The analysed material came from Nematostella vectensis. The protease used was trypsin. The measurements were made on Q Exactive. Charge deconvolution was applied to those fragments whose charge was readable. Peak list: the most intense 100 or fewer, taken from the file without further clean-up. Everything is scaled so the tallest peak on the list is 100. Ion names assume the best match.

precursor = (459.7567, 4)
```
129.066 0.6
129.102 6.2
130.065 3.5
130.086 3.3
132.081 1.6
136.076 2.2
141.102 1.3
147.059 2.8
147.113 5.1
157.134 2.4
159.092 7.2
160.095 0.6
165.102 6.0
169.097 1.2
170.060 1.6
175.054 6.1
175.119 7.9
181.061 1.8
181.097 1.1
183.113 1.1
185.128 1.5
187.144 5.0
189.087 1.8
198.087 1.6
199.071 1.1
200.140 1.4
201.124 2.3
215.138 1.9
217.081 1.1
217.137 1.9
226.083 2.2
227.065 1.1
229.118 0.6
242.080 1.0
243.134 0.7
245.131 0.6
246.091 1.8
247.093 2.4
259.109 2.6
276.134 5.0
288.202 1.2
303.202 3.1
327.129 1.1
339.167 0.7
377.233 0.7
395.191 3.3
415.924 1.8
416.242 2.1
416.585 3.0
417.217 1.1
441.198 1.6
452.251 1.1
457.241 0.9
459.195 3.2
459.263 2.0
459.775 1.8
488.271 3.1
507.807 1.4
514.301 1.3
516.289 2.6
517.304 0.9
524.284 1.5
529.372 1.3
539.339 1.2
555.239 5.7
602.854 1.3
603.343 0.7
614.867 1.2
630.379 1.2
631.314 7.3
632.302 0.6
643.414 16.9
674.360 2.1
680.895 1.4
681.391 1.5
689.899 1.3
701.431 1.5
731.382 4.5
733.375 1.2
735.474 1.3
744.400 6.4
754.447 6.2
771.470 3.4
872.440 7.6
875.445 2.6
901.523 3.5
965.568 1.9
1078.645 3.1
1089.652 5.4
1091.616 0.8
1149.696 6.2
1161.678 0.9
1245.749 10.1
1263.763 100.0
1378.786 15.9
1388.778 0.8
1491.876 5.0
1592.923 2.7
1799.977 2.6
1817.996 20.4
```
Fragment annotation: y1 +R at 175.119 | y11 at 1263.763 | y12 +D at 1378.786 | y12(2+) at 689.899 | y13 +L at 1491.876 | y14 +T at 1592.923 | y8-NH3 at 965.568 | y9-NH3 at 1078.645 | y9-H2O(2+) at 539.339 | y11-H2O at 1245.749 | y12-H2O(2+) at 680.895 | y12-NH3(2+) at 681.391 | b2-H2O at 226.083 | b2-NH3 at 227.065 | b3-H2O at 327.129 | b4-NH3 at 441.198 | b5-H2O at 555.239 | internal PA-CO at 141.102 | internal AL-CO at 157.134 | internal PA at 169.097 | internal AL at 185.128 | internal TL-CO at 187.144 | internal DT-CO at 189.087 | internal DT-H2O at 199.071 | internal LD-CO at 201.124 | internal TL at 215.138 | internal DT at 217.081 | internal LD at 229.118
Best candidate: QDTLDPALLRPGRLDR [high, 90%]
PTMs: none; Monoisotopic mass: 1835.0013 Da; Mass error: -2.0 ppm; Cleavages seen: 5 of 15; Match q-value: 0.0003; Measured neutral mass: 1834.998 Da